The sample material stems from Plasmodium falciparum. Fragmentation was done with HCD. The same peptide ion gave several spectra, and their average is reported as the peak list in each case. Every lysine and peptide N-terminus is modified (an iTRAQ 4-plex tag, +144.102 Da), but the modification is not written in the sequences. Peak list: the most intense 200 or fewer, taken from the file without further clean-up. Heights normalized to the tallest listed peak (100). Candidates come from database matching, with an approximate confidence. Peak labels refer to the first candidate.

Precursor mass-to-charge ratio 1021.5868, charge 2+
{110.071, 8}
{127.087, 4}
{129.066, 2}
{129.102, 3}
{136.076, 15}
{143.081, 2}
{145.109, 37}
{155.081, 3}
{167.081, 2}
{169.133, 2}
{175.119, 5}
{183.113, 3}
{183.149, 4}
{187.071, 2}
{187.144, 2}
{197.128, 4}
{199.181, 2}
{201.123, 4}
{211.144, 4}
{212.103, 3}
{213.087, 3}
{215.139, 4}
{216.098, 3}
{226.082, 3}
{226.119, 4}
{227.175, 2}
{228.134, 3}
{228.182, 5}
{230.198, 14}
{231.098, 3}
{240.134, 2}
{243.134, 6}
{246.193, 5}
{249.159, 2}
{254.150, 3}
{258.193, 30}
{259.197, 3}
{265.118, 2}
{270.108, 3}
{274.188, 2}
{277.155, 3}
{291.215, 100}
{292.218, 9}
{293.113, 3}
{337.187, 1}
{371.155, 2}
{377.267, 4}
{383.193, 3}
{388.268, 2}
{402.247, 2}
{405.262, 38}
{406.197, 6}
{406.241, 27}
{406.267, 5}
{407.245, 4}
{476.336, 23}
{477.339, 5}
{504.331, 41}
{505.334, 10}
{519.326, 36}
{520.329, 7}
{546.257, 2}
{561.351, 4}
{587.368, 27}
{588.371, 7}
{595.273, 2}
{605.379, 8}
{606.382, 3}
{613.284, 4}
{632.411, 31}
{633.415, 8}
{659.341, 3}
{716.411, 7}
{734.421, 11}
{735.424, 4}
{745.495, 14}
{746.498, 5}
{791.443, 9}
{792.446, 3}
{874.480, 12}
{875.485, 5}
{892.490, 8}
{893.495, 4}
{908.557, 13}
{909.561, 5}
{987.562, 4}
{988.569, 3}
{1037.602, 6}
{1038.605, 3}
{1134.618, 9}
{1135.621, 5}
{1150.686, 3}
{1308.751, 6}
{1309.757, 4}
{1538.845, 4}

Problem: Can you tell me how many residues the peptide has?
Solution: 15 residues long.

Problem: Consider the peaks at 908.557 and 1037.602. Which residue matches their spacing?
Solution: That is a gap of 129.045, so it matches glutamate (E) (residue mass 129.043).

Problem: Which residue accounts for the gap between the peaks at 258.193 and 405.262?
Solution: Delta = 147.069; match: phenylalanine (F) (residue mass 147.068).

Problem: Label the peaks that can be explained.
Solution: 136.076: Imm-Y; 145.109: intact tag; 183.113: int. VT-H2O; 187.071: int. EG; 187.144: int. TL-CO; 197.128: int. TL-H2O; 199.181: int. LL-CO; 201.123: int. VT; 213.087: int. TE-H2O; 215.139: int. TL; 227.175: int. LL; 230.198: a(1); 231.098: int. TE; 243.134: int. LE; 249.159: int. YL-CO; 258.193: b(1); 259.197: b(1) iso1; 265.118: int. EY-CO; 274.188: y(1)-NH3; 277.155: int. YL; 291.215: y(1); 292.218: y(1) iso1; 293.113: int. EY; 377.267: a(2); 405.262: b(2); 406.197: int. LEY; 406.241: y(2); 406.267: b(2) iso1; 407.245: y(2) iso1; 476.336: a(3); 477.339: a(3) iso1; 504.331: b(3); 505.334: b(3) iso1; 519.326: y(3); 520.329: y(3) iso1; 587.368: b(4)-H2O; 588.371: b(4)-H2O iso1; 605.379: b(4); 606.382: b(4) iso1; 632.411: y(4); 633.415: y(4) iso1; 716.411: b(5)-H2O; 734.421: b(5); 735.424: b(5) iso1; 745.495: y(5); 746.498: y(5) iso1; 791.443: b(6); 792.446: b(6) iso1; 874.480: b(7)-H2O; 875.485: b(7)-H2O iso1; 892.490: b(7); 893.495: b(7) iso1; 908.557: y(6); 909.561: y(6) iso1; 987.562: b(8)-H2O; 988.569: b(8)-H2O iso1; 1037.602: y(7); 1038.605: y(7) iso1; 1134.618: b(9); 1135.621: b(9) iso1; 1150.686: y(8); 1308.751: y(10); 1309.757: y(10) iso1; 1538.845: y(12)

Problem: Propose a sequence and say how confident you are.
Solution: LFVTEGTLEYLLLDK
Reliability: 99%